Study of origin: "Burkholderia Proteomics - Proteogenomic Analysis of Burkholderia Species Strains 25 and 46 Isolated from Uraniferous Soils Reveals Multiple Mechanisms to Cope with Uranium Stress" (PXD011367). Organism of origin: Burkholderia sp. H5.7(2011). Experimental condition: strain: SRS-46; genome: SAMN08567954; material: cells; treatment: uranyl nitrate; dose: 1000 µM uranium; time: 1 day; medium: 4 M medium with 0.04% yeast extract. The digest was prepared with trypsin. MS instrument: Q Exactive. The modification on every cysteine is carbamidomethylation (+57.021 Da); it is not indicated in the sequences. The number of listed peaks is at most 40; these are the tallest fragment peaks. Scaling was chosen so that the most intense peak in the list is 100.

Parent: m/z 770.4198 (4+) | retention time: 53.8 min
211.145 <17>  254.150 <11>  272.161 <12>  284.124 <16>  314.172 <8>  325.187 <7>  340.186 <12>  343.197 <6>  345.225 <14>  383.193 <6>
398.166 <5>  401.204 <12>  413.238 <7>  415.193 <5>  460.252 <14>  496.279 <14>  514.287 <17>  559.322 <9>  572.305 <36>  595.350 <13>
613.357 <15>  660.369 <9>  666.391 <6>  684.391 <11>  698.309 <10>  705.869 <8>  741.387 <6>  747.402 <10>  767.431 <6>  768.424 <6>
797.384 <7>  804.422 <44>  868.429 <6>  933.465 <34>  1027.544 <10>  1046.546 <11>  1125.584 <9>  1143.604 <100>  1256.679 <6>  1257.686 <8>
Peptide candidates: {"TVAELVATQNPADVAALSALPLEGSTVDAVR": "98%"}
Modifications: none; Elemental formula: C133H224N36O47; Monoisotopic mass: 3077.6245 Da; Share of listed intensity explained: 90%; From protein: Elongation factor Ts (tsf, A0A0J5WH63); Protein positions: 95-125; Order taken from the database: T1-A3, T8-N10, P11-A19, A29-R31
Peak labels:
m/z 1143.604: y11
m/z 804.422: y8
m/z 572.305: y11²⁺
m/z 933.465: y9
m/z 514.287: b5
m/z 211.145: int LP
m/z 284.124: int PAD
m/z 613.357: b6
m/z 345.225: y3
m/z 496.279: b5-H2O
m/z 460.252: y4
m/z 595.350: b6-H2O
m/z 340.186: int PLE
m/z 272.161: b3
m/z 401.204: b4
m/z 254.150: b3-H2O
m/z 684.391: b7
m/z 1046.546: y10
m/z 747.402: y7
m/z 1027.544: b10
m/z 1125.584: y11-H2O
m/z 660.369: y6
m/z 559.322: y5
m/z 314.172: int AEL
m/z 1257.686: y12 13C
m/z 413.238: int VAEL
m/z 1256.679: y12
m/z 767.431: b8-H2O
m/z 343.197: int AALS
m/z 383.193: b4-H2O
m/z 398.166: int NPAD
m/z 415.193: int ATQN